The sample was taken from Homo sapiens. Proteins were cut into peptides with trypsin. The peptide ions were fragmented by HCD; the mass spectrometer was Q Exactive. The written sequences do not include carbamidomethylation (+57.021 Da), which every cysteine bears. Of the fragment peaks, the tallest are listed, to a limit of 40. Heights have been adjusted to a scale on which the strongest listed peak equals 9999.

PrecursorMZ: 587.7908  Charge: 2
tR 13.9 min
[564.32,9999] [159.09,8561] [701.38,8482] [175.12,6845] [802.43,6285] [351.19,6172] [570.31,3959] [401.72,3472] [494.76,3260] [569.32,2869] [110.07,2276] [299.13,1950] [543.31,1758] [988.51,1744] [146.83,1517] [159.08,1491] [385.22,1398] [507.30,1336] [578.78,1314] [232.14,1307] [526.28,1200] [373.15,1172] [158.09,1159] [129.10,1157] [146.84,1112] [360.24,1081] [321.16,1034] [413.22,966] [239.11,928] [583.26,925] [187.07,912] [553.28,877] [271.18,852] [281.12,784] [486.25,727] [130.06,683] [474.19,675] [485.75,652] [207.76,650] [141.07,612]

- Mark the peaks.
  Imm-H at 110.07 | y1-NH3 at 158.09 | a2 at 159.08 | Imm-W at 159.09 | y1 at 175.12 | b2 at 187.07 | y2 at 232.14 | int(TH) at 239.11 | y6++ at 351.19 | y3 at 360.24 | b3 at 373.15 | y7++ at 401.72 | b4 at 474.19 | y8-H2O++ at 485.75 | y8-NH3++ at 486.25 | y8++ at 494.76 | y4 at 507.30 | y5 at 564.32 | precursor-H2O++ at 578.78 | y6 at 701.38 | y7 at 802.43 | y8 at 988.51

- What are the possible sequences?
  GEWTHGFKGR (confidence 99%)

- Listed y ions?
  y1, y2, y3, y4, y5, y6, y7 and y8.

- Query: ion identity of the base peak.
  It is y5 at m/z 564.32: the last 5 residues (GFKGR), charge 1+.

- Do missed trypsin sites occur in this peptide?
  n = 1; after K8.

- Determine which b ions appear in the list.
  b2, b3 and b4.